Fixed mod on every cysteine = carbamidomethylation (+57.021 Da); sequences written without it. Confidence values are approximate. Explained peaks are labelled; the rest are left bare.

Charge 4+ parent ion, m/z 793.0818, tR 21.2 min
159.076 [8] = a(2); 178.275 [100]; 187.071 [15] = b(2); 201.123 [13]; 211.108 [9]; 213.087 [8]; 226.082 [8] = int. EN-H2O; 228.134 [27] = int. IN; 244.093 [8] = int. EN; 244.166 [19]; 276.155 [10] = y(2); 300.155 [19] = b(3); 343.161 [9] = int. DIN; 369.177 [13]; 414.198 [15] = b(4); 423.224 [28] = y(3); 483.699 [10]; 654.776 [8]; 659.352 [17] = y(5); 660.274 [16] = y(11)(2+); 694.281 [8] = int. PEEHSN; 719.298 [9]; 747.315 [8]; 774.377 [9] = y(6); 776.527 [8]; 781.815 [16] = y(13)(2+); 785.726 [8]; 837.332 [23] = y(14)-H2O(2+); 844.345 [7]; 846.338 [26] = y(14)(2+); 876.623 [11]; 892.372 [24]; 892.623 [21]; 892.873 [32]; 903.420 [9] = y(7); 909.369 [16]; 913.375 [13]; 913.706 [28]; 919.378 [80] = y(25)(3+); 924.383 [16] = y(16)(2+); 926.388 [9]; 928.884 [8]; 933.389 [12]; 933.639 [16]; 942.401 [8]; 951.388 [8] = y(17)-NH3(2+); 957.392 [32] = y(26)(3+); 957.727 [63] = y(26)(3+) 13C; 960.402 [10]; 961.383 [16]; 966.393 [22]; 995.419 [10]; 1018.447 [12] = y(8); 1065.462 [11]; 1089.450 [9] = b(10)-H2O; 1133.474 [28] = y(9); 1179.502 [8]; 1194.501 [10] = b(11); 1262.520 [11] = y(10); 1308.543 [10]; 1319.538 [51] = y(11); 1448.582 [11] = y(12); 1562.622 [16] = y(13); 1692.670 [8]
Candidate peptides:
1. ADINPEEHSNSGAGVENEGEDDEDHVFEK - 99%
Chemical formula: C129H189N37O57
Theoretical neutral mass: 3168.3028 Da
Precursor mass error: -1.5 ppm
Bonds covered: 17 of 28
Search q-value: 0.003
From protein: DNA replication licensing factor MCM3 (MCM3, P24279)
Protein's organism: Saccharomyces cerevisiae
Measured neutral mass: 3168.298 Da
Termini: one end was not made by the enzyme

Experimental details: Biological source: Saccharomyces cerevisiae. The sample: run type: fraction series; material: purified MCM2-7 double hexamer-Sld3/Sld7 protein complex; treatment: BS3 crosslinking; dose: 5 mM BS3; extract: tryptic peptides, size exclusion enriched crosslinked peptides; fraction: SEC fraction 7. Digestion of the proteins employed trypsin. Spectra from Orbitrap Fusion Lumos.